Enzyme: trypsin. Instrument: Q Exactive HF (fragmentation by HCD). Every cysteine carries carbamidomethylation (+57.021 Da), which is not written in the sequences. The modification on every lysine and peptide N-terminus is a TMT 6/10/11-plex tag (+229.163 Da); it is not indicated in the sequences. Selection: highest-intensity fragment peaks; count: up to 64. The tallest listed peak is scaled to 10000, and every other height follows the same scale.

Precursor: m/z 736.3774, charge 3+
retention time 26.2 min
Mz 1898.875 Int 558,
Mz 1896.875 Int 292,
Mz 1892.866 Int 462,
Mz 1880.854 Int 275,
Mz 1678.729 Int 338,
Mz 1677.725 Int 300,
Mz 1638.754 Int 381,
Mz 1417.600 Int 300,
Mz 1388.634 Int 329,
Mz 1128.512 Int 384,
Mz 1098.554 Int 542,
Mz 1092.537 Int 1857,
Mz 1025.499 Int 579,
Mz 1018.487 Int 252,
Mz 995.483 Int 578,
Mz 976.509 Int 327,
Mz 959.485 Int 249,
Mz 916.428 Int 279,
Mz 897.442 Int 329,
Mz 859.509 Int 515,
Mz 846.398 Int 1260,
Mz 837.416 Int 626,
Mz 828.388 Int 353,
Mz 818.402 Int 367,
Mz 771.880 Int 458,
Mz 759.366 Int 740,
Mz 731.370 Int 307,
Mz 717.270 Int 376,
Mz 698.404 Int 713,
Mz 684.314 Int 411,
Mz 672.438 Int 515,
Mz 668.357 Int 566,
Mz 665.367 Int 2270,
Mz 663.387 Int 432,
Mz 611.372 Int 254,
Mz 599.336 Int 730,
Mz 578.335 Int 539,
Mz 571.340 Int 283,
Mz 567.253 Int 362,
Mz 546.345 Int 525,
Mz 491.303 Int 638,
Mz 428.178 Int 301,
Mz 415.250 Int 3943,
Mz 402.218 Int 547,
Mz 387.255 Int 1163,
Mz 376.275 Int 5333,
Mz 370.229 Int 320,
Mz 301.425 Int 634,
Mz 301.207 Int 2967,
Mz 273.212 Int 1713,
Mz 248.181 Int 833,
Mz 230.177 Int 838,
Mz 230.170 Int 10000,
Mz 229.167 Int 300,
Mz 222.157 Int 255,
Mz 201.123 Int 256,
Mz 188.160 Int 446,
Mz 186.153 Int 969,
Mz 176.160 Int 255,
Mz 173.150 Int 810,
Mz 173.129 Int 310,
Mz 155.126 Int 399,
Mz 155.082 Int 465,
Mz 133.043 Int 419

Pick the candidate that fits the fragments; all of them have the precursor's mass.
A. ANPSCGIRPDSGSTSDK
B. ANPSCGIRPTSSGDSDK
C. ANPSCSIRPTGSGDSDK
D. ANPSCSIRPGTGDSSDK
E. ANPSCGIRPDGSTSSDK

Choice D (ANPSCSIRPGTGDSSDK). Per candidate, the matched b and y ions number 9 for A, 10 for B, 13 for C, 15 for D and 11 for E.

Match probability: 0.99
Identified fragments:
- imm. C(cam), 133.043
- PG internal, 155.082
- SI-CO internal, 173.129
- SI internal, 201.123
- intact tag, 230.170
- a1, 273.212
- b1, 301.207
- y1, 376.275
- a2, 387.255
- b2, 415.250
- PGTGD internal, 428.178
- y2, 491.303
- a4, 571.340
- y3, 578.335
- b4, 599.336
- y4, 665.367
- a5, 731.370
- b5, 759.366
- b13++, 771.880
- a6, 818.402
- b6-H2O, 828.388
- y6, 837.416
- b6, 846.398
- b16++, 916.428
- b7, 959.485
- y8, 995.483
- y9, 1092.537
- b8-NH3, 1098.554